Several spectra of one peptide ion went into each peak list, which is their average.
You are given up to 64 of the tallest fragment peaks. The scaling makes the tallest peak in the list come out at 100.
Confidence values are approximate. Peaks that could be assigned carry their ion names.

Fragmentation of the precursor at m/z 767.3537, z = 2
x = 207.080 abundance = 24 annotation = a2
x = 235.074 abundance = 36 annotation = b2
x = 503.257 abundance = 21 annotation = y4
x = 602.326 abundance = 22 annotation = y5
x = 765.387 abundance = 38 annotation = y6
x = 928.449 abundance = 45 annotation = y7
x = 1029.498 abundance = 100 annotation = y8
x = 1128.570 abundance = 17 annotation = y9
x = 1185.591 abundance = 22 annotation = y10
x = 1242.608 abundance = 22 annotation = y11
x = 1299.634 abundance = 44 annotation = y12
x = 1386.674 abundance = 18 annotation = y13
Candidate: M[Oxidation]SGGGVTYYVEQAR (confidence 0.99)
PTMs: oxidation on M1 | Formula: C65H100N18O23S | Calculated monoisotopic mass: 1532.6929 Da | Intensity explained: 100% | Bond coverage: 10 of 13 | Protein match: Probable dimethyl sulfoxide reductase chain YnfF (ynfF, P77783) | Residues: 236-249 | Order taken from the database: E11-R14

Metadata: Taxonomy: Escherichia coli. The data were collected using HCD fragmentation.